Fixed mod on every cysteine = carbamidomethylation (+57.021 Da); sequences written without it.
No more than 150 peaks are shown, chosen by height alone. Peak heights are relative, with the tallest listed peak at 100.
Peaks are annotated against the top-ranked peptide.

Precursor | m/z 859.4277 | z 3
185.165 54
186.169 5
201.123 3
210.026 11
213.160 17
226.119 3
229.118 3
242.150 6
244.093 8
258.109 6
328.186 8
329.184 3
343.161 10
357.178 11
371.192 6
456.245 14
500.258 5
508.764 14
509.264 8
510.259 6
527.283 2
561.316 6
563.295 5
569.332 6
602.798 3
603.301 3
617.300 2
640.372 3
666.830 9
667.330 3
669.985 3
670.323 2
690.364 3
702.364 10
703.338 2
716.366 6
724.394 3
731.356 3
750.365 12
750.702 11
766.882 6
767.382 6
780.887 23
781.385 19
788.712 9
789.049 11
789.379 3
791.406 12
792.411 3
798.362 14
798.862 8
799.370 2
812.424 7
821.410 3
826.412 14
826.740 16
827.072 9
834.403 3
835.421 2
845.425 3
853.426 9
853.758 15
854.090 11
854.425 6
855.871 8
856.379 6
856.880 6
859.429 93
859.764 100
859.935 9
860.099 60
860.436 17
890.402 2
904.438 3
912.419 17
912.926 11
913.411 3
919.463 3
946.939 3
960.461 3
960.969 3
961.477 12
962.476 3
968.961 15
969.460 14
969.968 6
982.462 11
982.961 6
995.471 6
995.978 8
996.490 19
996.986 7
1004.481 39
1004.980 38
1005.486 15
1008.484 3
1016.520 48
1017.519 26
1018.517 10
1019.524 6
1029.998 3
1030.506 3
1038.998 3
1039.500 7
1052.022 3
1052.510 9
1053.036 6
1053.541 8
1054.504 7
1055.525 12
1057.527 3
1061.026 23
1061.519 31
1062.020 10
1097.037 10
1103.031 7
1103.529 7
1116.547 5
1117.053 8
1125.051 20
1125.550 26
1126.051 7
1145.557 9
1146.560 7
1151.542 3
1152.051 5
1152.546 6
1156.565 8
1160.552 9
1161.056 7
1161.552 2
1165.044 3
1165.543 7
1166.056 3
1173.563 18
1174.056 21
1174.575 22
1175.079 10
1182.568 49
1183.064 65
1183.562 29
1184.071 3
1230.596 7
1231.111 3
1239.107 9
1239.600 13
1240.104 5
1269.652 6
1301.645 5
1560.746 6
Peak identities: parent 3+ iso1 at 859.76 | parent 3+ at 859.43 | y22 2+ iso1 at 1183.06 | parent 3+ iso2 at 860.10 | a2 at 185.17 | y22 2+ at 1182.57 | y8 at 1016.52 | y18 2+ at 1004.48 | y18 2+ iso1 at 1004.98 | y19 2+ iso1 at 1061.52 | y22 2+ iso2 at 1183.56 | y21 2+ iso1 at 1125.55 | y8 iso1 at 1017.52 | y19 2+ at 1061.03 | y22-H2O 2+ iso1 at 1174.06 | y21 2+ at 1125.05 | y22-H2O 2+ at 1173.56 | y16 2+ at 912.42 | parent 3+ iso3 at 860.44 | b2 at 213.16 | y23 3+ iso1 at 826.74 | y18 2+ iso2 at 1005.49 | y17 2+ at 968.96 | parent-H2O 3+ iso1 at 853.76 | b5 at 456.25 | y8 2+ at 508.76 | y17 2+ iso1 at 969.46 | y23 3+ at 826.41 | y23 2+ iso1 at 1239.60 | y6 at 791.41 | y21 3+ at 750.37 | internal LDGA at 357.18 | y21 3+ iso1 at 750.70 | y16 2+ iso1 at 912.93 | y22 3+ iso1 at 789.05 | parent-H2O 3+ iso2 at 854.09 | y19 2+ iso2 at 1062.02 | y8 iso2 at 1018.52 | parent-H2O 3+ at 853.43 | y9 at 1145.56 | y23 2+ at 1239.11 | y19-NH3 2+ at 1052.51 | y22 3+ at 788.71 | y23 3+ iso2 at 827.07 | y8 2+ iso1 at 509.26 | y15 2+ at 855.87 | internal DGA at 244.09 | b3 at 328.19 | y18-H2O 2+ iso1 at 995.98 | y21-NH3 2+ iso1 at 1117.05 | y21 2+ iso2 at 1126.05 | y9 iso1 at 1146.56 | y23-NH3 2+ at 1230.60 | y15 2+ iso1 at 856.38 | y18-H2O 2+ at 995.47 | y15 2+ iso2 at 856.88 | y17 2+ iso2 at 969.97 | internal GAI at 242.15 | y4 at 561.32 | y8 iso3 at 1019.52 | b16 at 1560.75 | parent-H2O 3+ iso3 at 854.43 | b6 at 569.33 | y8-NH3 2+ at 500.26 | a2 iso1 at 186.17 | y11 at 1301.65 | y23 2+ iso2 at 1240.10 | y21-NH3 2+ at 1116.55 | internal TV at 201.12 | y5 at 690.36 | y7 at 919.46 | y22 2+ iso3 at 1184.07 | y17-NH3 2+ iso1 at 960.97 | y17-NH3 2+ at 960.46 | internal LD at 229.12 | internal PQ at 226.12 | b7 at 640.37 | y19-H2O 2+ at 1052.02 | y22 3+ iso2 at 789.38 | y6 iso1 at 792.41
Possible identities:
- VLDGAIALLDANAGVEPQTETVWR plus a calcium ion in place of two protons (+37.947 Da), site not determined (90%)
Observed mass: 2575.261 Da

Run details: Proteolysis was carried out with trypsin. These spectra were measured on Q Exactive.